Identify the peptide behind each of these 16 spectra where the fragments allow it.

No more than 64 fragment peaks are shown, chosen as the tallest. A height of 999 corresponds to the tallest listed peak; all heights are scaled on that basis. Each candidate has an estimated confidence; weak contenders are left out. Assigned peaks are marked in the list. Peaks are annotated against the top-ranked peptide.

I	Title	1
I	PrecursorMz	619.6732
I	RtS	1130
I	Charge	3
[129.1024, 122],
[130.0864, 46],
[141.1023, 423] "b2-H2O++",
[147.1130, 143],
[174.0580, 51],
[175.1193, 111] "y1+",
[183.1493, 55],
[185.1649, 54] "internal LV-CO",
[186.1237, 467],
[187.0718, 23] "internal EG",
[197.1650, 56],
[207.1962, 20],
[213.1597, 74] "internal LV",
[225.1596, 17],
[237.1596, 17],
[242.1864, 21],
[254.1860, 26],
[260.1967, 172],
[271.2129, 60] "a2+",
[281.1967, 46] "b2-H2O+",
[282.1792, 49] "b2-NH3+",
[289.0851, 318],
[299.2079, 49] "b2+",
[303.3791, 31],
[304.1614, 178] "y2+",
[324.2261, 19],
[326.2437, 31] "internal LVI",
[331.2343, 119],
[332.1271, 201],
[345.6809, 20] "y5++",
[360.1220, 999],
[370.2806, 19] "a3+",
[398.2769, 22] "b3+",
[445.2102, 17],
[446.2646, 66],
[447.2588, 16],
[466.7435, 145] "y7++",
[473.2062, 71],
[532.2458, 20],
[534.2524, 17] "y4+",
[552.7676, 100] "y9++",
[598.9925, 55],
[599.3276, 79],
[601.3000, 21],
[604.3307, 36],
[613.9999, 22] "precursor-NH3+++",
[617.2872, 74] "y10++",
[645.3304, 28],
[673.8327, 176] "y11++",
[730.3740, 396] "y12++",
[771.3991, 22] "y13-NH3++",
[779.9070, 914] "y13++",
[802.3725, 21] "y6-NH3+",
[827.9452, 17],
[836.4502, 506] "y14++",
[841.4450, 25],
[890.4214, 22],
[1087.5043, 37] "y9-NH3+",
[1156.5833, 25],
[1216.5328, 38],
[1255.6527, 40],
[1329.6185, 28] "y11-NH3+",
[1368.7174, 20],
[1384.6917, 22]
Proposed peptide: K(cam)LVIIEGDLERTEER
Probability correct: 0.60
Next best: (cam)-KLVIIEGDLERTEER 0.25
Protein's organism: Homo sapiens

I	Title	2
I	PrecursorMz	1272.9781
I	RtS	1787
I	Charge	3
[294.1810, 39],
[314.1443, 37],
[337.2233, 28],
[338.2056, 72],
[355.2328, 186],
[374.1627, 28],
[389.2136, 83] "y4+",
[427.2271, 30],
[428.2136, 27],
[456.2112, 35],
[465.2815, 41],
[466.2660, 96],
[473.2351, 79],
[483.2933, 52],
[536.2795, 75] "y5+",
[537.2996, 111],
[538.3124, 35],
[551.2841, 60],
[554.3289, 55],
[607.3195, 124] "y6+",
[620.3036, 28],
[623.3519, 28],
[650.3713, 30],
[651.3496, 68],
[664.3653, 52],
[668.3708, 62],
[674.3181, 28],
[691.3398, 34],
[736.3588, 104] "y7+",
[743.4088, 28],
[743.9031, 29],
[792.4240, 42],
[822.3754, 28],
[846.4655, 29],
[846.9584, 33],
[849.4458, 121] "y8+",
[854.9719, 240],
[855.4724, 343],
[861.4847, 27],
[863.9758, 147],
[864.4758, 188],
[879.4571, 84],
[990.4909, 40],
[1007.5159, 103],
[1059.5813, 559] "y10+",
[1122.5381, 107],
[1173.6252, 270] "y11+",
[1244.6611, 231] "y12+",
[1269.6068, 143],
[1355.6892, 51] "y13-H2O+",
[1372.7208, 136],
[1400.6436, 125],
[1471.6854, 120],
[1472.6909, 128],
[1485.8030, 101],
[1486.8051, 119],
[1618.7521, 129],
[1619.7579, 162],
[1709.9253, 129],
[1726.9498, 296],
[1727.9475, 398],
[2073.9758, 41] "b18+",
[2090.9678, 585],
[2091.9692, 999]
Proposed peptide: FVLRYLTESYGTGQDIDDRIVEANPLLEAFGNAK via the M+2 peak
Probability correct: 0.75
Next best: FVLRYLTESYGTGQ(deam)DIDDRIVEANPLLEAFGNAK via the M+1 peak 0.15
Protein's organism: Homo sapiens

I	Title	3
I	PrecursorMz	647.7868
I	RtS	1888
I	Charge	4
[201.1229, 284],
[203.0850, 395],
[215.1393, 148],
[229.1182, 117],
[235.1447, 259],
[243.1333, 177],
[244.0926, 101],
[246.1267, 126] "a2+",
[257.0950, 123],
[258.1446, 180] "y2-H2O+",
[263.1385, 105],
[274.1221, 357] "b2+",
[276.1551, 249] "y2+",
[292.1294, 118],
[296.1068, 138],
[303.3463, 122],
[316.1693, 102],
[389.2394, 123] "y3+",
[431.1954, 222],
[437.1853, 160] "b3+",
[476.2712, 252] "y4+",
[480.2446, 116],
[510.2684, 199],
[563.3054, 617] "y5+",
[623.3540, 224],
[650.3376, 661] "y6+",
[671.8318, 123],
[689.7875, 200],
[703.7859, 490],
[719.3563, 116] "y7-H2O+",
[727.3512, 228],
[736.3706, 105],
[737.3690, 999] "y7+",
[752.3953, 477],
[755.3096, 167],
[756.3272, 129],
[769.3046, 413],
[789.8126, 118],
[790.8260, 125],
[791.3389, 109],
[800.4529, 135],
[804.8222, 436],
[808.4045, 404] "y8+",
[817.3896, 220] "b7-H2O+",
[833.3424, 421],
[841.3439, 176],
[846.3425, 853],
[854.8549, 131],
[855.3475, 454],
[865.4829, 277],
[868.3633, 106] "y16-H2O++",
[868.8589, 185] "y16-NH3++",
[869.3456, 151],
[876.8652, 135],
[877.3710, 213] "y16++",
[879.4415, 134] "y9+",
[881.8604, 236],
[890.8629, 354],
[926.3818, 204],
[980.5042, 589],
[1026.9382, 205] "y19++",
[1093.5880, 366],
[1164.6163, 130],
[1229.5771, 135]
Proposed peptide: LC(cam)YVALDFEQEMATAASSSSLEK + a potassium ion in place of a proton (+37.956 Da) (site open)
Probability correct: 0.90

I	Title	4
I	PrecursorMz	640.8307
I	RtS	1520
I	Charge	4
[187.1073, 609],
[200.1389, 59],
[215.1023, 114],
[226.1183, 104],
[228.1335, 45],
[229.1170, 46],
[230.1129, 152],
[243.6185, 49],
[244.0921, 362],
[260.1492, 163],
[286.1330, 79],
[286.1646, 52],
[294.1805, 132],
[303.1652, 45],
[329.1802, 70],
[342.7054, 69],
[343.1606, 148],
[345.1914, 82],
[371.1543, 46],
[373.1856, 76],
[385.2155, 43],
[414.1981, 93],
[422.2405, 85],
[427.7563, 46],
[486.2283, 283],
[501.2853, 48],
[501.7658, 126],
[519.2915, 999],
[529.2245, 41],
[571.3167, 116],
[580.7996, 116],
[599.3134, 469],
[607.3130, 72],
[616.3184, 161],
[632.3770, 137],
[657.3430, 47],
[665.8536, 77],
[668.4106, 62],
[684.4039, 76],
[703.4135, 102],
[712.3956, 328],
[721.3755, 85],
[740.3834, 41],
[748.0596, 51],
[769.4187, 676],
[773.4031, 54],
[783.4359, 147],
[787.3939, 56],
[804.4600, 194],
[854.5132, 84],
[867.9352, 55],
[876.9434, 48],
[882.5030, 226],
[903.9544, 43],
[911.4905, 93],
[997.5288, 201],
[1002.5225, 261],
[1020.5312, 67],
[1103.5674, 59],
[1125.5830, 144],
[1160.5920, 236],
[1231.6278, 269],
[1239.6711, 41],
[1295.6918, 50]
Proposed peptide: not identified

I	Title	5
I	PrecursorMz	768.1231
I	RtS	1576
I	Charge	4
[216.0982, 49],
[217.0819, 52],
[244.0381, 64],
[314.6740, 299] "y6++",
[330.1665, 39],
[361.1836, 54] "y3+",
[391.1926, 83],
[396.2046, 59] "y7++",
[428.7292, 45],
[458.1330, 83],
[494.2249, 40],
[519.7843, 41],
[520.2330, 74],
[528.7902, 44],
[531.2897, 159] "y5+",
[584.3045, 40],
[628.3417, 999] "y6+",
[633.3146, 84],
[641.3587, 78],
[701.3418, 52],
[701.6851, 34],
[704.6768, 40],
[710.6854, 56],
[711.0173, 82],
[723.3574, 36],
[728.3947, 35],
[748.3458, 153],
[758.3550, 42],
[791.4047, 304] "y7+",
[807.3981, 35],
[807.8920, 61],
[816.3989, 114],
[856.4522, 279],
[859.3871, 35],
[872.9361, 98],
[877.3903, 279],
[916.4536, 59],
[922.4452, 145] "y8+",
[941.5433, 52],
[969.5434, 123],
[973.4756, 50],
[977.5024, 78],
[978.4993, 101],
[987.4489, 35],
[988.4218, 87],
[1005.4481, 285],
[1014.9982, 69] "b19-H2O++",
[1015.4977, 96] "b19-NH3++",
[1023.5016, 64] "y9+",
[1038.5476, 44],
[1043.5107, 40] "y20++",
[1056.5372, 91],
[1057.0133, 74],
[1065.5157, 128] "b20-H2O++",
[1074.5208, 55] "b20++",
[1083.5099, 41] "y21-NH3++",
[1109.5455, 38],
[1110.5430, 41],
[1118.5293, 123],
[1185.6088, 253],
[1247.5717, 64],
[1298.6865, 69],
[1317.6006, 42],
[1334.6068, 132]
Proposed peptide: C(cam)DVDIRKD(-h2o)LYANTVLSGGSTMYPGIADR
Probability correct: 0.10
Next best: C(cam)D(-h2o)VDIRKDLYANTVLSGGSTMYPGIADR 0.10; C(cam)DVD(-h2o)IRKDLYANTVLSGGSTMYPGIADR 0.10

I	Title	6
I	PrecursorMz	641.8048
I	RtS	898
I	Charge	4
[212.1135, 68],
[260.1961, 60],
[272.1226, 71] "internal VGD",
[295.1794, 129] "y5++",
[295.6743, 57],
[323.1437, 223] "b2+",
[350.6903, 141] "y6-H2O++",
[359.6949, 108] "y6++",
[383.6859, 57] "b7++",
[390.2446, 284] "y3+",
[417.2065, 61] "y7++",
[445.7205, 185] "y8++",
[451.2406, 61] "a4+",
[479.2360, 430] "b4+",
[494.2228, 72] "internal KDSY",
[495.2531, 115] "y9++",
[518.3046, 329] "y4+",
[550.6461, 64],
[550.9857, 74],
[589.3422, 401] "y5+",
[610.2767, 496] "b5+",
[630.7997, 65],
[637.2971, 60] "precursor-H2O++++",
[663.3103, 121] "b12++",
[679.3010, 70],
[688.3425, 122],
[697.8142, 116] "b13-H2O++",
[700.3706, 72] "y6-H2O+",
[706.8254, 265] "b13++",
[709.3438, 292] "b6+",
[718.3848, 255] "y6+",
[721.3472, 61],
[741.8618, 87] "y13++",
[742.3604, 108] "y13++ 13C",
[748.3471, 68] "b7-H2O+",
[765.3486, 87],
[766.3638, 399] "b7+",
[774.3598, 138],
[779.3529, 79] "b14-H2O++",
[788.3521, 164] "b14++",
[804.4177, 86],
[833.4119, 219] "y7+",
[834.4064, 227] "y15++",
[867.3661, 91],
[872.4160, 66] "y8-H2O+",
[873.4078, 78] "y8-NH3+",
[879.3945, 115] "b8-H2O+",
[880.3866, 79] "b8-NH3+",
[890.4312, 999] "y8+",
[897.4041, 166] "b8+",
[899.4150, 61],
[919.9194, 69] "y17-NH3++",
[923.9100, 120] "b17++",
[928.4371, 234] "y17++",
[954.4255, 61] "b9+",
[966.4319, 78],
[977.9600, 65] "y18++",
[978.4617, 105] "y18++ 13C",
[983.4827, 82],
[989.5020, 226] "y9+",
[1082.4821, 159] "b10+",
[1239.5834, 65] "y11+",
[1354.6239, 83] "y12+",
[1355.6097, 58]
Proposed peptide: (cam)-HQGVMVGMGQKDSYVGDEAQSKR
Probability correct: 0.40
Next best: H(cam)QGVMVGMGQKDSYVGDEAQSKR 0.30

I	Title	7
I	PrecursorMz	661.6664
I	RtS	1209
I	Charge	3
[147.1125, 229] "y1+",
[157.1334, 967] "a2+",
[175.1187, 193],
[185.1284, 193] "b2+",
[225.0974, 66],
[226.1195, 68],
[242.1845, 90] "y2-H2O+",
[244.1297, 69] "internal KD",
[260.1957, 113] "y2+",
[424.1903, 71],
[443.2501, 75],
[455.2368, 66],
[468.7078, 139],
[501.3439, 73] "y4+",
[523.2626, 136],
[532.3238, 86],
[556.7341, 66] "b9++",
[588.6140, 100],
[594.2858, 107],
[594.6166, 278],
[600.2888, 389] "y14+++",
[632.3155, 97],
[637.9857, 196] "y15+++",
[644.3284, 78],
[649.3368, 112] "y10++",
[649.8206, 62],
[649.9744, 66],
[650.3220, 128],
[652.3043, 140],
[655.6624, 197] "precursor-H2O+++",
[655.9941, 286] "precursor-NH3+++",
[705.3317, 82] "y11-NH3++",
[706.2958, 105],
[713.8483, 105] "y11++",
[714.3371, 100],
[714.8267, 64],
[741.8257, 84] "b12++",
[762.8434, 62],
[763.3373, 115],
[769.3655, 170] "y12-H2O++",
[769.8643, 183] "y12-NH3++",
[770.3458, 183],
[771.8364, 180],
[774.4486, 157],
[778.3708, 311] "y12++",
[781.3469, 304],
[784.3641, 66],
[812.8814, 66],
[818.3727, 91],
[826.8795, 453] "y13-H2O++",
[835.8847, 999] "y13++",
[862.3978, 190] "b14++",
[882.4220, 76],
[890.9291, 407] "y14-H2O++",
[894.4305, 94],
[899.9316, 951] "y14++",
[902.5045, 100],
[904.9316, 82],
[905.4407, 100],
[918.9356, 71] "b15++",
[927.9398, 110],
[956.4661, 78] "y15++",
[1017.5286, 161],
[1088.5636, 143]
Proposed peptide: ALKDEEKMELQEIQLK + a potassium ion in place of a proton (+37.956 Da) (site open)
Probability correct: 0.90
Protein's organism: Homo sapiens

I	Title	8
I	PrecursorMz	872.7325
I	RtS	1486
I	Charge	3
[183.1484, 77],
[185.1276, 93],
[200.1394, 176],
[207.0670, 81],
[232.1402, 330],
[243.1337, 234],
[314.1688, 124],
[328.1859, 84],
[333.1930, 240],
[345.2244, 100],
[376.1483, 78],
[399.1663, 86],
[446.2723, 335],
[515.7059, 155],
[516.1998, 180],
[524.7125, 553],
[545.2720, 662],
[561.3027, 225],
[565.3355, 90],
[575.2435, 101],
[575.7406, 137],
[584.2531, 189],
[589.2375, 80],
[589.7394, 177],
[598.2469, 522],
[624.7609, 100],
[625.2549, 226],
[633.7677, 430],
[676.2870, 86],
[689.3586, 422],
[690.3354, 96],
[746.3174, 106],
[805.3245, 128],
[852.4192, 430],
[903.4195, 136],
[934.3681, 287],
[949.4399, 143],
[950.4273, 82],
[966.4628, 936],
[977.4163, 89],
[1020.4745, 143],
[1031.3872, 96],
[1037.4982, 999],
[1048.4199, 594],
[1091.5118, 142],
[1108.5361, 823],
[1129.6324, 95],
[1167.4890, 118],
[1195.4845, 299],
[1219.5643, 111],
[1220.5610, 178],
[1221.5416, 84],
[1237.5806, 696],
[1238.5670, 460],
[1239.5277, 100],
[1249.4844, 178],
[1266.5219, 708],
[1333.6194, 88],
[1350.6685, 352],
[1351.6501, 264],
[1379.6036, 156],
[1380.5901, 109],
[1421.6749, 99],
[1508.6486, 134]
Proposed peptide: none found

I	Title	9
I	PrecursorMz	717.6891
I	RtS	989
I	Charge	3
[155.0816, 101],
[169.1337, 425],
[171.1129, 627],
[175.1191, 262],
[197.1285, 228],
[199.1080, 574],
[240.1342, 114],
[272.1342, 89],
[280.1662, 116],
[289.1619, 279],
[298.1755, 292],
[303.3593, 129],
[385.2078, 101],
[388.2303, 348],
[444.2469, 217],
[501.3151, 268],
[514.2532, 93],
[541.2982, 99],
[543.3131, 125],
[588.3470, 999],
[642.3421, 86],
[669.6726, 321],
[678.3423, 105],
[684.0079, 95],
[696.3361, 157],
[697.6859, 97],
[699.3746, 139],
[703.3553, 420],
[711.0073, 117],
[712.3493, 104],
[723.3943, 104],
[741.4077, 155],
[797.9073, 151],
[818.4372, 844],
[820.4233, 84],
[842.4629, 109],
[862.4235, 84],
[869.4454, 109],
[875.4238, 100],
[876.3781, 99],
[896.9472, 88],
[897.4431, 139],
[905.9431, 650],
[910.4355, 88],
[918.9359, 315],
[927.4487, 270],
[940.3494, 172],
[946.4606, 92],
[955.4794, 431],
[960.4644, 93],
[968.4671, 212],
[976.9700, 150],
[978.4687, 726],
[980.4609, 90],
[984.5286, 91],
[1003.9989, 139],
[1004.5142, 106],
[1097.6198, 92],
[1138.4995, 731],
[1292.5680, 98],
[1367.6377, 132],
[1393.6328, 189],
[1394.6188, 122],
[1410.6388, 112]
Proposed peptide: no reliable match

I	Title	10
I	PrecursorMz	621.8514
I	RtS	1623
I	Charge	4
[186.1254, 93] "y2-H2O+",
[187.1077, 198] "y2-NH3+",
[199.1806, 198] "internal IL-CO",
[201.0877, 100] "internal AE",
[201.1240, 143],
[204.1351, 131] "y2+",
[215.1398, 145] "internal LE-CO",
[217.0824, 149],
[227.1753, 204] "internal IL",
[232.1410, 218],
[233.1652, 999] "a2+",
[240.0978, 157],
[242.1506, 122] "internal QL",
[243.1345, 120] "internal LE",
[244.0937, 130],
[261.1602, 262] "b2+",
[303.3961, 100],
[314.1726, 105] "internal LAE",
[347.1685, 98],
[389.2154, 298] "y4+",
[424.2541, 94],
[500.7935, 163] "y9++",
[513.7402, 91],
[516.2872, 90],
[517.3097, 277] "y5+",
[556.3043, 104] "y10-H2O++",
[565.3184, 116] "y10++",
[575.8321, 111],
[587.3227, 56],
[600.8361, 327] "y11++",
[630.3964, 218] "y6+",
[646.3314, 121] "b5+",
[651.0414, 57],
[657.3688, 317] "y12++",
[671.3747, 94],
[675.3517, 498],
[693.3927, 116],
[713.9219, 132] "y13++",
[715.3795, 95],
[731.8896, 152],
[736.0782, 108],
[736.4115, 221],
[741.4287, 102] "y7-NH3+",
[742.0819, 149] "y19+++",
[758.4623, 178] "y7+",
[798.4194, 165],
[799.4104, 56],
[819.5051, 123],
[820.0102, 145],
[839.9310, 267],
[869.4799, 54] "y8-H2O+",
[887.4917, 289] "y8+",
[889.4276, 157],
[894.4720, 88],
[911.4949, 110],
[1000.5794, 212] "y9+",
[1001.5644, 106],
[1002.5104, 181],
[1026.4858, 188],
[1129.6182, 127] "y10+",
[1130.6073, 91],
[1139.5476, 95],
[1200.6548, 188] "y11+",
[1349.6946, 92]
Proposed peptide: FLEQQNK(cam)ILLAELEQLKGQGK
Probability correct: 0.50
Next best: FLE(cam)QQNKILLAELEQLKGQGK 0.10; (cam)-FLEQQNKILLAELEQLKGQGK 0.10

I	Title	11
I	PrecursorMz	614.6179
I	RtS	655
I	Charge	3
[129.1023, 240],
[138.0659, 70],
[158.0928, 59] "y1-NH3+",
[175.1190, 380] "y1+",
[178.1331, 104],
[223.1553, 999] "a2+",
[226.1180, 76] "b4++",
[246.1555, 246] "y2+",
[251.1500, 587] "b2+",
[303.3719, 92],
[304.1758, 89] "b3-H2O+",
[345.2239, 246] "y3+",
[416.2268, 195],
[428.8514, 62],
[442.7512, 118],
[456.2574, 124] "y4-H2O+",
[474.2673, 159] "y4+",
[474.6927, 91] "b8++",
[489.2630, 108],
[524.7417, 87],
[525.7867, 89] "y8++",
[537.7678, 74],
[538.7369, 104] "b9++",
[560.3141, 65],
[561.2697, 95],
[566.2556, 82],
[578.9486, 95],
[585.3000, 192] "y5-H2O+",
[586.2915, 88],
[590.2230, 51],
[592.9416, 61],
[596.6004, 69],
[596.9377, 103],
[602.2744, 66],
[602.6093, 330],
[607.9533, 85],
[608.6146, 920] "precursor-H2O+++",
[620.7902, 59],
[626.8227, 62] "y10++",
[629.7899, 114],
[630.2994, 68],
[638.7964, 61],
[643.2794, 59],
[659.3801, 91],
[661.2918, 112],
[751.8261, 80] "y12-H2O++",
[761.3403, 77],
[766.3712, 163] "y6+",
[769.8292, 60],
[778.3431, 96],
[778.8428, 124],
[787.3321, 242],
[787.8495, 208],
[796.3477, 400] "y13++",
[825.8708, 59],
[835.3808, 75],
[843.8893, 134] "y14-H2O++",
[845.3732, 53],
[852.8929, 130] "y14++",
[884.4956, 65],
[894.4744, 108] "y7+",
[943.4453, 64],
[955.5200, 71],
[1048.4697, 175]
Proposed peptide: HIAEDSDRKYEEVAR with an aluminium ion in place of three protons (+23.958 Da) (unlocalised)
Probability correct: 0.90
Protein's organism: Homo sapiens

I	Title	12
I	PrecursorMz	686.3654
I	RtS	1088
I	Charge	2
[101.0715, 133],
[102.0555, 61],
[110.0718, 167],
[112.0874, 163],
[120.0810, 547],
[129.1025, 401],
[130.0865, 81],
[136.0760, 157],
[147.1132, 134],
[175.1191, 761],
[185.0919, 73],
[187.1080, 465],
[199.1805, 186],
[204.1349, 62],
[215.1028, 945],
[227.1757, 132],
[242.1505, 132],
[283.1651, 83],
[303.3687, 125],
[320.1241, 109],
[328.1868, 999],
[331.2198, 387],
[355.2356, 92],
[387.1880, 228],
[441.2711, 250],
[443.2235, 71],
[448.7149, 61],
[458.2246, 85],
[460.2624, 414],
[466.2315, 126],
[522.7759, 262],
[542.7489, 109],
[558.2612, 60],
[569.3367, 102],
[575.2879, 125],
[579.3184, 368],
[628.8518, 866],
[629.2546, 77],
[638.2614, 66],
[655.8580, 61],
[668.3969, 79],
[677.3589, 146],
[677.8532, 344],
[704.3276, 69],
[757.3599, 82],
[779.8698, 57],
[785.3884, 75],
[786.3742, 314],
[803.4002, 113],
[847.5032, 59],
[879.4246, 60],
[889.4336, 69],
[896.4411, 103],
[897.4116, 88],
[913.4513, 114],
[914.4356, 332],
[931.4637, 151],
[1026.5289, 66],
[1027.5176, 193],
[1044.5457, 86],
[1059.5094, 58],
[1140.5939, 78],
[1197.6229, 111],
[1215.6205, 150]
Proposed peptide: unidentified

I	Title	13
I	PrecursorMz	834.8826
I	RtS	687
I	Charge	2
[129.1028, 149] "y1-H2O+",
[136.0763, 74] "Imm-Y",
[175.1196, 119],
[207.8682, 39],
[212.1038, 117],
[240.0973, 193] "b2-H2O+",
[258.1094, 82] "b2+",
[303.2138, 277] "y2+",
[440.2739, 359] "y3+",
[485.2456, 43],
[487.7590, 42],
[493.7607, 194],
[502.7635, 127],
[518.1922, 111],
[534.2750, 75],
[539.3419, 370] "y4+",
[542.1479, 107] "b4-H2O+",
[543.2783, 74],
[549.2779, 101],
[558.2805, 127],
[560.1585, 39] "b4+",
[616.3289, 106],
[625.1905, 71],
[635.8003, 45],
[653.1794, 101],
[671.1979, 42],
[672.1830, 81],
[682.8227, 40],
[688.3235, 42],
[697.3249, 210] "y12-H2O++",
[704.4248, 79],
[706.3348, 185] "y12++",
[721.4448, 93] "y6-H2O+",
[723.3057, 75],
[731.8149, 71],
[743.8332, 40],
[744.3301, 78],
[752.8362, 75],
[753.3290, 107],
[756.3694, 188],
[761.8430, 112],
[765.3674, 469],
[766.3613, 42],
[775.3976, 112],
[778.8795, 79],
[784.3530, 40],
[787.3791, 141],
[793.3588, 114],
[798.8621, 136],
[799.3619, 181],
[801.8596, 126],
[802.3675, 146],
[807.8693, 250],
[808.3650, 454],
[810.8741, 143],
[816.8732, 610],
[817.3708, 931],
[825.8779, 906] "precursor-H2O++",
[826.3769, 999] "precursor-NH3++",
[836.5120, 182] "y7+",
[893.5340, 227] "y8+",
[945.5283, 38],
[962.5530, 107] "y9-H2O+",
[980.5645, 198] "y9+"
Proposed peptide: QEYDESGPSIVHRK plus an aluminium ion in place of three protons (+23.958 Da), site not determined
Probability correct: 0.90

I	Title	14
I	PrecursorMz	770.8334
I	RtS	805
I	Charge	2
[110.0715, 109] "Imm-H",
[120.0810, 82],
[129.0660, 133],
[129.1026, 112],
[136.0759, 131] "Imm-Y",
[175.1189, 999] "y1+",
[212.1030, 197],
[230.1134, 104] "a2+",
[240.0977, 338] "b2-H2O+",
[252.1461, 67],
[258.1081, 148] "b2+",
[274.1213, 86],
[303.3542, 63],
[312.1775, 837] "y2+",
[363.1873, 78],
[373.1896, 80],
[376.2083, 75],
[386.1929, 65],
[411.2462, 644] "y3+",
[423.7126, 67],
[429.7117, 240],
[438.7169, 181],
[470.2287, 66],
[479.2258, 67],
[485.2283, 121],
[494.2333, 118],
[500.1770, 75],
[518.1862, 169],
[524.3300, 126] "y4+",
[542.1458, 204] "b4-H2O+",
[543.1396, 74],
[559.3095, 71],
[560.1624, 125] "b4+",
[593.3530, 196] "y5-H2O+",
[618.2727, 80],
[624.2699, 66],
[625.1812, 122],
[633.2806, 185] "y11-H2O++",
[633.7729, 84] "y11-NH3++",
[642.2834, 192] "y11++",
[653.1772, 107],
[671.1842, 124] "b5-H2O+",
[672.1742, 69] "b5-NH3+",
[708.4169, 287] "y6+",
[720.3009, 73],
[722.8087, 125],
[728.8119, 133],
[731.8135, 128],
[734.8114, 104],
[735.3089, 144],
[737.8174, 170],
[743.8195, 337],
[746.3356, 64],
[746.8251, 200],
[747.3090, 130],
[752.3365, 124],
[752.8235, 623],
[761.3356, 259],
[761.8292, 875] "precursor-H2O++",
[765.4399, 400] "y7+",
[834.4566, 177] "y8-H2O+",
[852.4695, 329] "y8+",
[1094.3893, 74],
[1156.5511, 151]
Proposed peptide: QEYDESGPSIVHR with an aluminium ion in place of three protons (+23.958 Da) (unlocalised)
Probability correct: 0.90

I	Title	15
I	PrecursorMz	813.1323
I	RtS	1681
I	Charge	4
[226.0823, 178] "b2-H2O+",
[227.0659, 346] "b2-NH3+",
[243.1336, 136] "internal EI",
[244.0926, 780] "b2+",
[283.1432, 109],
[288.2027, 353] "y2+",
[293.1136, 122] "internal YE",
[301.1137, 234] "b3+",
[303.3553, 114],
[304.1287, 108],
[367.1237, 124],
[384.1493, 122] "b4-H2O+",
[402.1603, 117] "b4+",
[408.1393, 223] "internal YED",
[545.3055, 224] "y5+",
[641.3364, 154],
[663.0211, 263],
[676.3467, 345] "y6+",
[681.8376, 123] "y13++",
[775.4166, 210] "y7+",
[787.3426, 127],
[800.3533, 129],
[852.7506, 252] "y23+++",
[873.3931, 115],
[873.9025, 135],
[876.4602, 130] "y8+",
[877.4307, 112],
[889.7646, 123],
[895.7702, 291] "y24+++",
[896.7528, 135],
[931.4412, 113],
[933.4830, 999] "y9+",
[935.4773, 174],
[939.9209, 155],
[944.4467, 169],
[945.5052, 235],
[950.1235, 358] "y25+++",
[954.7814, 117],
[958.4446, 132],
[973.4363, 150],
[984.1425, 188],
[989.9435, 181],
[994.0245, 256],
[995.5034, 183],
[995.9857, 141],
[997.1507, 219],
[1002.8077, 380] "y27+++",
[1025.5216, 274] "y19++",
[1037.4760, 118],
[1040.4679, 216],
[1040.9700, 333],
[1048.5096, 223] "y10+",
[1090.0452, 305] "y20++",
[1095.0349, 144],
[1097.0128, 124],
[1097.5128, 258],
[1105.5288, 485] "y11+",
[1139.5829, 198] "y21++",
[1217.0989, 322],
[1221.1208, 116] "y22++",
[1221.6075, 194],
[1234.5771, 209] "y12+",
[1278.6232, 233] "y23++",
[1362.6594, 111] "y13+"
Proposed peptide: DQGTYEDYVEGLRVFDKEGN(deam)GTVMGAEIR
Probability correct: 0.99
Mods: deamidation on N20
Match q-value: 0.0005
Protein's organism: Homo sapiens

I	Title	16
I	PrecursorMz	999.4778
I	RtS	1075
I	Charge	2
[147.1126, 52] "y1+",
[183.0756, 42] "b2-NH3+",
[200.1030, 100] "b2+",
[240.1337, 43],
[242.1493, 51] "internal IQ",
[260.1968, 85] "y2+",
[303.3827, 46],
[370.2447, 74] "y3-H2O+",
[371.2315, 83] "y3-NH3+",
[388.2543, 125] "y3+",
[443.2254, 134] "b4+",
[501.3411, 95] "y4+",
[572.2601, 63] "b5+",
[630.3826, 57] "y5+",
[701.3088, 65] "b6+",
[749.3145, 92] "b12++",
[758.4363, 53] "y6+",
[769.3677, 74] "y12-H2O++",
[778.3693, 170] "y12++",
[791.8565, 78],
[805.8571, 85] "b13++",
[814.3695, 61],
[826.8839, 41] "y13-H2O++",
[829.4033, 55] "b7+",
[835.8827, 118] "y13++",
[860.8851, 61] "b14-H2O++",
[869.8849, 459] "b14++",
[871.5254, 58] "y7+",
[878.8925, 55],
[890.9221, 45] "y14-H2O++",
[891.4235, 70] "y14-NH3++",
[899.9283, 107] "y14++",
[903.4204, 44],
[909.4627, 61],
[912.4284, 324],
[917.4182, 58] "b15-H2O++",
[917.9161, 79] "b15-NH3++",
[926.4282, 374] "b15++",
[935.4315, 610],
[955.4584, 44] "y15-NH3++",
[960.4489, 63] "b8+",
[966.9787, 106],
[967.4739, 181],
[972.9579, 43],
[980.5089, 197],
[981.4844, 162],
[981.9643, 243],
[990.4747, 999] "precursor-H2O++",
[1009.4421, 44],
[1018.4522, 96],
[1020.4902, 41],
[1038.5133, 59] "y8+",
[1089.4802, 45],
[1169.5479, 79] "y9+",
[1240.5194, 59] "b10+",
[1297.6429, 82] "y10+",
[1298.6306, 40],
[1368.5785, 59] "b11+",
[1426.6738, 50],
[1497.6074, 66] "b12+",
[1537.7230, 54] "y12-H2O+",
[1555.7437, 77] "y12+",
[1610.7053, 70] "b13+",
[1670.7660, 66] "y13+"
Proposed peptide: AQKDEEKMEIQEIQLK with a calcium ion in place of two protons (+37.947 Da) (unlocalised)
Probability correct: 0.90
Protein's organism: Homo sapiens

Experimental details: The sample derives from Homo sapiens. Enzyme used for proteolysis: trypsin. The measurements used Q Exactive HF as the mass spectrometer and HCD for fragmentation.